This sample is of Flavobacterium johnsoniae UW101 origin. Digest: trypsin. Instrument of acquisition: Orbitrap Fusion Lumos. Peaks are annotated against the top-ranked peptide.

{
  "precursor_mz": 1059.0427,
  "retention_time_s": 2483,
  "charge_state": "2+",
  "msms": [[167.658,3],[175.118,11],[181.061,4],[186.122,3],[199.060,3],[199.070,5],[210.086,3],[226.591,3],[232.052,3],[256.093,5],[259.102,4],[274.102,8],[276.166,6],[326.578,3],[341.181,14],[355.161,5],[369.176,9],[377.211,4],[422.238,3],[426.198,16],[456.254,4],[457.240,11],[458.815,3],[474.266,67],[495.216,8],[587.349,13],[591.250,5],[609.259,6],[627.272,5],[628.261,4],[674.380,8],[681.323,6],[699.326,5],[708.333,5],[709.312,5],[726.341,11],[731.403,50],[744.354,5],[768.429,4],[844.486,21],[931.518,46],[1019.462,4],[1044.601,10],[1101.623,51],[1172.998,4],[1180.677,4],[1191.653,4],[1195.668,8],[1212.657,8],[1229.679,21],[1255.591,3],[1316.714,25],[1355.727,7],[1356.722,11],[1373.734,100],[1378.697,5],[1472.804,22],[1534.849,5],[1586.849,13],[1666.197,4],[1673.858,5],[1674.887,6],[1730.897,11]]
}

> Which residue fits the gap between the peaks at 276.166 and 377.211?
Measured gap 101.045 versus residue mass 101.048: a match to threonine (T).

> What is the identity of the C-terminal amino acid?
Arginine, symbol R.

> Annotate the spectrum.
y1: 175.118
y2: 276.166
y3: 377.211
y4: 474.266
y5: 587.349
y6: 674.380
y7: 731.403
y8: 844.486
y9: 931.518
y10: 1044.601
y11: 1101.623
y12: 1229.679
y13: 1316.714
y14: 1373.734
y15: 1472.804
y16: 1586.849
y18: 1730.897
b3: 274.102
b8: 744.354
y4-H2O: 456.254
y4-NH3: 457.240
y12-NH3: 1212.657
y14-H2O: 1355.727
b2-H2O: 199.070
b3-H2O: 256.093
b4-H2O: 369.176
b5-H2O: 426.198
b7-H2O: 627.272
b7-NH3: 628.261
b8-H2O: 726.341
b14-H2O: 1255.591
internal GSN: 259.102
y14-H2O iso1: 1356.722

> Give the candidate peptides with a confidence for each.
ESGLGSNVGSQGLSIGSLPTTR - 99%

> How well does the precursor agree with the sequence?
From the calculated m/z, 1059.0453, an error of -2.4 ppm follows.

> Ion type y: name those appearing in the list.
y1, y2, y3, y4, y5, y6, y7, y8, y9, y10, y11, y12, y13, y14, y15, y16 and y18.

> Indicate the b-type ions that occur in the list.
b3 and b8.